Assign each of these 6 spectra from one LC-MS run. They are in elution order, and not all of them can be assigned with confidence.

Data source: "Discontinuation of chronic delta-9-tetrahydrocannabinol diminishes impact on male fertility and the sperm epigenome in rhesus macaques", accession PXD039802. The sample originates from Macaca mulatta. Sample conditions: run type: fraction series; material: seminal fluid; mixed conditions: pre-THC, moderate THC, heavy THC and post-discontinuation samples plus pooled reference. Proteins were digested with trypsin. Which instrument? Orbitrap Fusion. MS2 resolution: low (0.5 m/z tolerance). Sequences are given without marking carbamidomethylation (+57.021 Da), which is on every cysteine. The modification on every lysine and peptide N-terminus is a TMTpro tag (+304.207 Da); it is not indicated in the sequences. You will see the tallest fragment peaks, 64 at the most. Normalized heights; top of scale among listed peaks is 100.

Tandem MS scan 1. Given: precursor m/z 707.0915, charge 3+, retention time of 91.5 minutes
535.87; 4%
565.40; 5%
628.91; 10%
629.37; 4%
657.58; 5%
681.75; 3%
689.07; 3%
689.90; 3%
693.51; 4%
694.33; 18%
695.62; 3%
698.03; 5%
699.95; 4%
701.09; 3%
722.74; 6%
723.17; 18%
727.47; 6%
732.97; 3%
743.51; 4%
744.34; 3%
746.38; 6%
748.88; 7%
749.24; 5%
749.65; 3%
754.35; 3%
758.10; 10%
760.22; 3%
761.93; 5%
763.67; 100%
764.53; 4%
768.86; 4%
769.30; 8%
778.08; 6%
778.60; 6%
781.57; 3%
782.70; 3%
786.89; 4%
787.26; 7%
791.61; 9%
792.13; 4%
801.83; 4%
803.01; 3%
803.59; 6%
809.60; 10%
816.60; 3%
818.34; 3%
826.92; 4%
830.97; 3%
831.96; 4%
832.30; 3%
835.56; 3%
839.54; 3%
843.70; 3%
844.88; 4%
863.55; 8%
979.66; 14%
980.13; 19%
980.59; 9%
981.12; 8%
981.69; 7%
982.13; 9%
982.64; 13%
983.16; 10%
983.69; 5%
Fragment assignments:
mz,ion
565.40,y2 +NK
693.51,y3 +Q
863.55,y5 +GL
628.91,b4++
Hits: {"FKWWGLQNK": 0.90}
Modified residues: only the fixed ones | Observed mass: 2118.253 Da | Order taken from the database: F1-W4, G5-L6, N8-K9

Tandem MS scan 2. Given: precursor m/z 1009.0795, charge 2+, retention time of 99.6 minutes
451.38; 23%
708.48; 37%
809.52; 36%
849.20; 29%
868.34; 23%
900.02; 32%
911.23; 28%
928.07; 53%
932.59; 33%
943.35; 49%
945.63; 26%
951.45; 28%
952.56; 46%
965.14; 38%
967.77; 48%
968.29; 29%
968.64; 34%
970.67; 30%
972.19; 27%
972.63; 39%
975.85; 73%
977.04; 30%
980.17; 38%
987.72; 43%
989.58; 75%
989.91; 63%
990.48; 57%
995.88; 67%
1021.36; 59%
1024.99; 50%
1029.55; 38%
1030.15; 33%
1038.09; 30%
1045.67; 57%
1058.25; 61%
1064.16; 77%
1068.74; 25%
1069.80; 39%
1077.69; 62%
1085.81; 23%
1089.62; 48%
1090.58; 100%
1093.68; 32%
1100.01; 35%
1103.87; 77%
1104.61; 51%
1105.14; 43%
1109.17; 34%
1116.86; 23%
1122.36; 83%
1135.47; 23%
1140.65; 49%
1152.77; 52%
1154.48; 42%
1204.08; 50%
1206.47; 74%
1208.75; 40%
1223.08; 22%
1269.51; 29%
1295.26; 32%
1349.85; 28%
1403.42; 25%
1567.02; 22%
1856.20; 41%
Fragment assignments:
mz,ion
451.38,y1 +K
708.48,y4 +GLS
809.52,y5 +T
972.63,y6 +Y
1085.81,y7 +I
1349.85,y9 +TY
932.59,b5
1045.67,b6 +I
1208.75,b7 +Y
1567.02,b11
1068.74,y7-NH3
Hits: {"YSLTYIYTGLSK": 0.90}
Modified residues: only the fixed ones | Observed mass: 2016.144 Da | Order taken from the database: Y1-L3, T4-Y5, G9-S11

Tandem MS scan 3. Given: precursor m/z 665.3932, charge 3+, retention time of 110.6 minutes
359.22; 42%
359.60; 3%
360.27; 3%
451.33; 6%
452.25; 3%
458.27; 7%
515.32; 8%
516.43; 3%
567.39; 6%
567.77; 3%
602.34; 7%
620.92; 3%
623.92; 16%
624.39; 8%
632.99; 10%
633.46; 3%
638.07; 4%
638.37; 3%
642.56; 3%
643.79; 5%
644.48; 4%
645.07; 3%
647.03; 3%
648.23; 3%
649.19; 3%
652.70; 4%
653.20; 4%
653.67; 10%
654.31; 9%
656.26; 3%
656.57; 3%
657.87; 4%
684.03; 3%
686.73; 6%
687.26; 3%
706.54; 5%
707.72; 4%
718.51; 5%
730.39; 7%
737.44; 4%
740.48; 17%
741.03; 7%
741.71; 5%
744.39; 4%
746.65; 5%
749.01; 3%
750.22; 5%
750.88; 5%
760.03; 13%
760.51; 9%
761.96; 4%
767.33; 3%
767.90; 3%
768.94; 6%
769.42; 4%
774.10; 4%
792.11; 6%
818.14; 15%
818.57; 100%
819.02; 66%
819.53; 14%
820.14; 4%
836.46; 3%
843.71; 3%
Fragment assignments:
mz,ion
359.22,y3 +PSR
458.27,y4 +V
515.32,y5 +G
602.34,y6 +S
730.39,y7 +Q
644.48,b3 +LLI
632.99,b9++
740.48,b11++ +QS
818.57,b13++ +GV
623.92,b9-H2O++
760.03,b12-H2O++
516.43,y5 13C
Hits: {"LLIYAATTLQSGVPSR": 0.90}
Modified residues: only the fixed ones | Observed mass: 1993.158 Da | Order taken from the database: L1-I3, Y4-L9, P14-R16

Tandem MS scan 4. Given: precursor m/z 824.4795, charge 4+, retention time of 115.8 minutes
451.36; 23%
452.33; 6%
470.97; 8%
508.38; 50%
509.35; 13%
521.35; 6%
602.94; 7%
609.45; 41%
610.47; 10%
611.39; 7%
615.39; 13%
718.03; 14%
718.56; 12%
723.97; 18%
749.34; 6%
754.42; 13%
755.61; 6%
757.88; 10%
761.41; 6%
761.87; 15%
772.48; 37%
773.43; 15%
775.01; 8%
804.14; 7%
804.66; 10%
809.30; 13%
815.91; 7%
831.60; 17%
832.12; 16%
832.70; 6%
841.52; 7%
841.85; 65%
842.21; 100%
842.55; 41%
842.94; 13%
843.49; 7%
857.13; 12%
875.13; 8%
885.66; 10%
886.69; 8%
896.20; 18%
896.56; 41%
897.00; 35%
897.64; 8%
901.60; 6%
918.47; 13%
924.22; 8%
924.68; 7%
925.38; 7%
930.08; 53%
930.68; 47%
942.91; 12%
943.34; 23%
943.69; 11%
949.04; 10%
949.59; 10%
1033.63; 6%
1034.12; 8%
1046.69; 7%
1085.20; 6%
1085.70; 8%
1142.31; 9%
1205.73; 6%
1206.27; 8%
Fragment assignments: no assignments
Hits: no reliable match
Observed mass: 3293.889 Da

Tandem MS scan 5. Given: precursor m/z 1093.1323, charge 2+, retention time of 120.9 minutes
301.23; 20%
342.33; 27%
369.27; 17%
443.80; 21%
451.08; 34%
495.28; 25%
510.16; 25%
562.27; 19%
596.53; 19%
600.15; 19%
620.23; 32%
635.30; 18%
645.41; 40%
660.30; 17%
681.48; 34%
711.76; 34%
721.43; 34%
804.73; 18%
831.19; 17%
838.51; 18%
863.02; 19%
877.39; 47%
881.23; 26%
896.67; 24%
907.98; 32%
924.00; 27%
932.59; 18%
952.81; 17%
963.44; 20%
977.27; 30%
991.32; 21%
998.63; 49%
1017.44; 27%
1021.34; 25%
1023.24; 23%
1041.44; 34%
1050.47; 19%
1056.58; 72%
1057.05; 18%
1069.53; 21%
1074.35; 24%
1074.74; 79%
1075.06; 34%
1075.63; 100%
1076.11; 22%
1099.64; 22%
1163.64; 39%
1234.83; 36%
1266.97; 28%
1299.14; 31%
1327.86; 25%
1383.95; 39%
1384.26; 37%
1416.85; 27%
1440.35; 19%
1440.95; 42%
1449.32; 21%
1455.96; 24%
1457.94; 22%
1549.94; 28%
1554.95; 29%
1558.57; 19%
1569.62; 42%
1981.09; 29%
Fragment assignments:
mz,ion
451.08,y1 +K
1234.83,y7
620.23,b3 +DTV
838.51,b5 +FA
1050.47,b7 +LV
1327.86,b9 +NY
1440.95,b10 +I
Hits: {"DTVFALVNYIFFK": 0.90}
Modified residues: only the fixed ones | Observed mass: 2184.250 Da | Order taken from the database: D1-V3, F4-A5, N8-Y9

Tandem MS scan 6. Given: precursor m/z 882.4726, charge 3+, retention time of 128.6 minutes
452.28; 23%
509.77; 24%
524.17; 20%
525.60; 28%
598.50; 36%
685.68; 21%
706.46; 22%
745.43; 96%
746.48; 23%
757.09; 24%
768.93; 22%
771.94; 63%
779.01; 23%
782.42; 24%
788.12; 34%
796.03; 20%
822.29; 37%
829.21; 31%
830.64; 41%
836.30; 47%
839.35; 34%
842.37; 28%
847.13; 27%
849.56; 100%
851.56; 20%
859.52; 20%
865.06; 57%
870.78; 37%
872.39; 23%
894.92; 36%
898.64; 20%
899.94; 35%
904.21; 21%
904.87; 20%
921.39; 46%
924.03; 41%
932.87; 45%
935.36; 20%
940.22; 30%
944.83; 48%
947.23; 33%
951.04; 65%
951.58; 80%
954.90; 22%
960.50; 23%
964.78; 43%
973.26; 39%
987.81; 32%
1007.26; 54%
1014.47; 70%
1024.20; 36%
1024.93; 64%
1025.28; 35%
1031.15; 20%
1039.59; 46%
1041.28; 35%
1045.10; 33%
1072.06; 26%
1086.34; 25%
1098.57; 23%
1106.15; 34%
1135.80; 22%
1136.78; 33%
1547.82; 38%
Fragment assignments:
mz,ion
598.50,y2 +FK
745.43,y3 +F
1135.80,y6 +NYI
899.94,y12++
509.77,b7++
894.92,b13++
951.04,b14++ +I
1024.93,b15++ +F
706.46,b10++ or a4
746.48,y3 13C
Hits: {"NLDSNAVM[Oxidation]VM[Oxidation]VNYIFFK": 0.90}
Modified residues: oxidation on M8 and oxidation on M10 | Observed mass: 2644.396 Da | Order taken from the database: N1-N5, A6-V7, M8-V11, N12-Y13, F16-K17